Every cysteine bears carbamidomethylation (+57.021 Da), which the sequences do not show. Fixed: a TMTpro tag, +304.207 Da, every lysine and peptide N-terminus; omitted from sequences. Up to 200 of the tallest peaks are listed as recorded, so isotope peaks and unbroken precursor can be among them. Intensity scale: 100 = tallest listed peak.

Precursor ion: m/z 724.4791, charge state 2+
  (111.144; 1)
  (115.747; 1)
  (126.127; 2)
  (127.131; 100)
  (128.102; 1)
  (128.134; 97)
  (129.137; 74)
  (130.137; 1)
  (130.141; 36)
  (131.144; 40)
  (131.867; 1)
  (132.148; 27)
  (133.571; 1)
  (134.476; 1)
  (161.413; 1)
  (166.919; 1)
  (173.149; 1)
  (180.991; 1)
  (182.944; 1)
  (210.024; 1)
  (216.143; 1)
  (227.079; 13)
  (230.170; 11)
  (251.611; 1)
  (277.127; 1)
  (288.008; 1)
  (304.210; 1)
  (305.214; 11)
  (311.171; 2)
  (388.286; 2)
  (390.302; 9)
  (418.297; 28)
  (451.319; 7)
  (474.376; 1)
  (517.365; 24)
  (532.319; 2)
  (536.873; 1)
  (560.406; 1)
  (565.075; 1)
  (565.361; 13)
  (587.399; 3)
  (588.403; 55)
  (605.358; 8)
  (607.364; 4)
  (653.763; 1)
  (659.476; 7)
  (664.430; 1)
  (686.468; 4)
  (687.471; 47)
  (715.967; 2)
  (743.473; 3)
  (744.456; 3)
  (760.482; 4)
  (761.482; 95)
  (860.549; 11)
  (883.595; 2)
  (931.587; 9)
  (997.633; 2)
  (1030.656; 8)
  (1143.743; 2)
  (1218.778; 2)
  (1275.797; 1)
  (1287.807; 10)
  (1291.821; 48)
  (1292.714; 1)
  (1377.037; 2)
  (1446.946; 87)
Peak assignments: 451.319 = y1+; 565.361 = y2+; 664.430 = y3+; 761.482 = y4+; 860.549 = y5+; 931.587 = y6+; 1030.656 = y7+; 418.297 = b1+; 517.365 = b2+; 588.403 = b3+; 687.471 = b4+; 883.595 = b6+; 997.633 = b7+; 743.473 = y4-H2O+; 744.456 = y4-NH3+; 390.302 = a1+; 560.406 = a3+; 659.476 = a4+; 715.967 = parent-NH3++; 311.171 = int(PVN); 305.214 = intact tag; 126.127 = reporter; 127.131 = reporter; 128.134 = reporter; 129.137 = reporter; 130.137 = reporter; 130.141 = reporter; 131.144 = reporter; 132.148 = reporter
Possible sequences:
- LVAVPVNK, secure
Modified residues: only the fixed ones | Calculated mass: 1446.9419 Da | Precursor error: +1.2 ppm | Explained intensity: 76% | Cleavages seen: 7 of 7 | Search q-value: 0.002

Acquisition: The digestion used trypsin. Spectrometer: Orbitrap Exploris 480. Note that fragments of known charge are reported as if singly charged.